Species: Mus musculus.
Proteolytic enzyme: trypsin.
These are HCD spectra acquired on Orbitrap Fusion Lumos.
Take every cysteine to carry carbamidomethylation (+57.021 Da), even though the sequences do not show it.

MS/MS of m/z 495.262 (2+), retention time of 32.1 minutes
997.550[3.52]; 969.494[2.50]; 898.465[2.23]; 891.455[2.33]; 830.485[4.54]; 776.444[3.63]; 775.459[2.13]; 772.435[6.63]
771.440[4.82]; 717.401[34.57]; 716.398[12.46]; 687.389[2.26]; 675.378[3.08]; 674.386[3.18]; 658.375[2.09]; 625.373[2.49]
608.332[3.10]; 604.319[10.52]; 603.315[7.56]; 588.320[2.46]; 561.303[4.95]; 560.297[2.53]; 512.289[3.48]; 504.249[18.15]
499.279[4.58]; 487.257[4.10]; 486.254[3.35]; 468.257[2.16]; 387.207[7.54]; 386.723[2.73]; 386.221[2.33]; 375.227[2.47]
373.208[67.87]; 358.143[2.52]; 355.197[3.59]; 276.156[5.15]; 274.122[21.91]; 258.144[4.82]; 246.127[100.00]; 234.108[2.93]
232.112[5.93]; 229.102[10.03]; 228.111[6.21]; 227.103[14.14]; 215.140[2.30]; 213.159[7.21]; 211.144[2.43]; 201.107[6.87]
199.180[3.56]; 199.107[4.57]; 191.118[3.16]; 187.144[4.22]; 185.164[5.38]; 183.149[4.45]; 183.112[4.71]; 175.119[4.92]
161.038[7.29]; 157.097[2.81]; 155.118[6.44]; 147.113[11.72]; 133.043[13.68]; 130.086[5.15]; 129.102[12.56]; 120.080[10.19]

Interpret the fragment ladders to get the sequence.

A precursor at m/z 495.262 with charge 2+ means a neutral mass of 988.509 Da.

From the C-terminus, the y series, with water plus one proton (19.018) as its origin:
y1 147.113: +128.095 = K
y2 276.156: +129.043 = E
y3 373.208: +97.052 = P
y4 504.249: +131.041 = M
y5 603.315: +99.066 = V
y6 716.398: +113.083 = L/I
From the last y ion to the whole peptide (MH+): 273.12 = a gap that may be C(+57.02) + L/I, or S + W (this step gives no order)

b ions read from the N-terminal end; the starting point is a proton (1.007):
b2 274.122: +273.115 = a gap that may be C(+57.02) + L/I, or S + W (this step gives no order)
b3 387.207: +113.085 = L/I

These singly charged ions give only part of the sequence: (273.115 Da)LVMPEK. L is written for L/I.

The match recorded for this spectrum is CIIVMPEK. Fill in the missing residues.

The gap of 273.115 is C[Carbamidomethyl]I, calculated 273.115.
Whole peptide: calculated 988.509 Da, measured 988.509.

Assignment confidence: 0.99
Identified fragments:
y1-H2O	129.102
y1-NH3	130.086
a1	133.043
y1	147.113
int IV-CO	185.164
int PE-CO	199.107
int MP-CO	201.107
int IV	213.159
int PE	227.103
int MP	229.102
a2	246.127
y2-H2O	258.144
b2	274.122
y2	276.156
y3-H2O	355.197
int MPE	358.143
y3	373.208
b3	387.207
b4-H2O	468.257
p-H2O++	486.254
y4	504.249
y5	603.315
y6	716.398